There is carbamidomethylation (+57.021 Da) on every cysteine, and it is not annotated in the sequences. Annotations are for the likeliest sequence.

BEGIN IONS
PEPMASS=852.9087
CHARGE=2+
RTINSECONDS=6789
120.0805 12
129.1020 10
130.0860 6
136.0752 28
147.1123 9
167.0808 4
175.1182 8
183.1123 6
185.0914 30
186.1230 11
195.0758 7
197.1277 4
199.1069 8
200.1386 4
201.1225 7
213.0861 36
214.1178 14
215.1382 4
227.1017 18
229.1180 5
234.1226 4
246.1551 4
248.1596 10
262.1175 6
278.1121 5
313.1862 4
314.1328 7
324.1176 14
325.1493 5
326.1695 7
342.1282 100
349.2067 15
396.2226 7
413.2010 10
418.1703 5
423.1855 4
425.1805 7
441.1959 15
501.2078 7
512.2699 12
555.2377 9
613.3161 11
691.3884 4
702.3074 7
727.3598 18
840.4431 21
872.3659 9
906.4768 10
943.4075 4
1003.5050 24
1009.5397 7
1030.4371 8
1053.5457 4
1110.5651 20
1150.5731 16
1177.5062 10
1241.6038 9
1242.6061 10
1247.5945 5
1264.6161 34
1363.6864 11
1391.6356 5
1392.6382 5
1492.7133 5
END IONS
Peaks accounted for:
342.1282	b3+
213.0861	b2+
1264.6161	y10+
185.0914	a2+
136.0752	Y immonium
1003.5050	y8+
840.4431	y7+
227.1017	PE internal
727.3598	y6+
1150.5731	y9+
441.1959	b4+
349.2067	y3+
324.1176	b3-H2O+
214.1178	VN internal
120.0805	F immonium
512.2699	y4+
1363.6864	y11+
613.3161	y5+
186.1230	VN-CO internal
248.1596	y2+
129.1020	y1-H2O+
413.2010	a4+
555.2377	b5+
147.1123	y1+
199.1069	PE-CO internal
326.1695	PEV internal
201.1225	EV-CO internal
314.1328	a3+
195.0758	b2-H2O+
425.1805	NFY internal
702.3074	b6+
262.1175	NF internal
130.0860	y1-NH3+
1247.5945	y10-NH3+
229.1180	EV internal
1492.7133	y12+
234.1226	NF-CO internal
423.1855	b4-H2O+
Ranking:
#1 DPEVNFYLNTYTTK 99%
Matched intensity: 77%; Cleavages seen: 12 of 13; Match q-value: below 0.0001

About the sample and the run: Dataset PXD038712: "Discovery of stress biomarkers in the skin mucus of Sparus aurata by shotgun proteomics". The sample derives from Sparus aurata. Conditions of this sample: material: skin mucus; treatment: hypoxia. Proteolysis was carried out with trypsin. MS instrument: Q Exactive.